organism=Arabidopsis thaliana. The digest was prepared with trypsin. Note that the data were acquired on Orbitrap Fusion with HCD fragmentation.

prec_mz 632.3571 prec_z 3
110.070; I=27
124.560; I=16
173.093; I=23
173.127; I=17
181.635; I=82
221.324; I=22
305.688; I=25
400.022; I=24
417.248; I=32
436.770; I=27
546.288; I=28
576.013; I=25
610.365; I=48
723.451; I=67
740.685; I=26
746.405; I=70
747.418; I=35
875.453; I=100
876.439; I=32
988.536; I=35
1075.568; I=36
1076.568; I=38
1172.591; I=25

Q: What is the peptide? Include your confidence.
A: KRPIDIPSIESIEELR, probability 99%

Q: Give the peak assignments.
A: 305.688 b5++; 417.248 y3+; 546.288 y4+; 610.365 b5+; 723.451 b6+; 746.405 y6+; 875.453 y7+; 988.536 y8+; 1075.568 y9+; 1076.568 y9+ 13C

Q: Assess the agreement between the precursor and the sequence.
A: Calculated m/z 632.3581 implies an error of -1.5 ppm.

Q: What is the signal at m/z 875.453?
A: The identity of the m/z 875.453 peak is y7+: the last 7 residues (ESIEELR), charge 1+.

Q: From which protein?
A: Kinesin-like protein KIN-5D (KIN5D, Q9LZU5), residues 986 to 1001 (other genes whose proteins hold it: 4).

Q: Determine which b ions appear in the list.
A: b5 and b6.